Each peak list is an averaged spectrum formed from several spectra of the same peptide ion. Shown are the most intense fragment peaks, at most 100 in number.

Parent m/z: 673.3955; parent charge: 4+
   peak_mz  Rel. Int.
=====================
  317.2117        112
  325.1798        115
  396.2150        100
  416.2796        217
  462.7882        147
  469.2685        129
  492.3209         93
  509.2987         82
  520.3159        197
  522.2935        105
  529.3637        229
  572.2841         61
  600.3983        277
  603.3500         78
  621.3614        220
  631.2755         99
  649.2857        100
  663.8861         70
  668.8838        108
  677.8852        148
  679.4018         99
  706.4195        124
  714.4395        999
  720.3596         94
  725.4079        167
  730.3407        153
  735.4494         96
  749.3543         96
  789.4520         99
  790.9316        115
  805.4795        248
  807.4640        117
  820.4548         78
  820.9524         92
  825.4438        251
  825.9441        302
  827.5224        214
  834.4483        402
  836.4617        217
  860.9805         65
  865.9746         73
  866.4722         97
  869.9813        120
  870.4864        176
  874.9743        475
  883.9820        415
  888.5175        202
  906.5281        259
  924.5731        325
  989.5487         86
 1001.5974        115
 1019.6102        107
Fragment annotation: y3 = 317.2117; y4 = 416.2796; y5 = 529.3637; y6 = 600.3983; y7 = 714.4395; y8 = 827.5224; y9 = 924.5731; y9 2+ = 462.7882; y13 2+ = 668.8838; y16 2+ = 836.4617; b5 = 520.3159; b6 = 621.3614; b8 = 805.4795; b9 = 906.5281; b10 = 1019.6102; b13 2+ = 677.8852; b15 2+ = 790.9316; b16 2+ = 834.4483; b17 2+ = 883.9820; b6-H2O = 603.3500; b9-H2O = 888.5175; b10-H2O = 1001.5974; b16-H2O 2+ = 825.4438; b17-H2O 2+ = 874.9743; a5 = 492.3209; internal-PIN = 325.1798; internal-PINA = 396.2150; internal-PINAL = 509.2987; internal-PTHPES = 649.2857; b16-H2O 2+ iso1 = 825.9441
Proposed peptide: VGLLHTLATLPTHPESVPINALVAVK, 99%
Modifications: none | Theoretical neutral mass: 2689.5531 Da | Explained intensity: 75% | Order taken from the database: V1-H5, L7-A8, P11-H13, P14-E15, A24-K26

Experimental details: Taxon: Zea mays. These are CID spectra.